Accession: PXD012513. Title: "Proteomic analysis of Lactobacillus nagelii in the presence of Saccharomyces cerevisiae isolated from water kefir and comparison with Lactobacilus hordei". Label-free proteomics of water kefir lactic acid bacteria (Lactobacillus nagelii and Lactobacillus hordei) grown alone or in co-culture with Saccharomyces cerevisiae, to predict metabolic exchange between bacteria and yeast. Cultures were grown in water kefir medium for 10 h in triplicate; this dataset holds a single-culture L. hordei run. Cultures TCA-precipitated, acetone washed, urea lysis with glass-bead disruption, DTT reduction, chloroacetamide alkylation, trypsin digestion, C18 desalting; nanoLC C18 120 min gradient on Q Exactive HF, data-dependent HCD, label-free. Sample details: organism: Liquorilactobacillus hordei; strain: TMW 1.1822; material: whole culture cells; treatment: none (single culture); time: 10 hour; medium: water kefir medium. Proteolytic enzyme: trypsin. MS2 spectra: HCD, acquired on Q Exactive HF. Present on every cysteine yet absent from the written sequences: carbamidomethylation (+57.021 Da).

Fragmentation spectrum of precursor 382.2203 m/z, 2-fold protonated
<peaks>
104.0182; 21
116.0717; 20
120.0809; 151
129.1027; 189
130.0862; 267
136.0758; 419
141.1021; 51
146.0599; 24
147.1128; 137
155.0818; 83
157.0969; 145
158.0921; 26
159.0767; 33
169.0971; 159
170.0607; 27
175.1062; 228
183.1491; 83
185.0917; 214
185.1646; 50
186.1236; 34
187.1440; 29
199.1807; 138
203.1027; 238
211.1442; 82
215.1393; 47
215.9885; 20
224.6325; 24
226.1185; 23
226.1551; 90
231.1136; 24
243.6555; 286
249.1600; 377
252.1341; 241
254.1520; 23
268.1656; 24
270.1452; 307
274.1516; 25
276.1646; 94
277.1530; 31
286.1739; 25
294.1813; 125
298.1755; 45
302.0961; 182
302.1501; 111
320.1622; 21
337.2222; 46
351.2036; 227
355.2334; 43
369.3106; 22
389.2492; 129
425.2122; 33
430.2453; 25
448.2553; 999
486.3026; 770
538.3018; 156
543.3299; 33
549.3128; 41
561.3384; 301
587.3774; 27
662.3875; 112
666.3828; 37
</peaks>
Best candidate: TTIPGFK
Chance of being right: 0.99
Mass error: -2.0 ppm; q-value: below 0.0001; Precursor neutral mass: 762.426 Da; Order not shown by the fragments: none
What each peak is:
120.08: imm. F
129.10: y1-H2O
130.09: y1-NH3
147.11: y1
175.11: a2
185.09: b2-H2O
203.10: b2
224.63: y4^2
268.17: internal-IPG
277.15: y2-NH3
294.18: y2
298.18: b3-H2O
302.15: internal-PGF
351.20: y3
430.25: y4-H2O
448.26: y4
561.34: y5
662.39: y6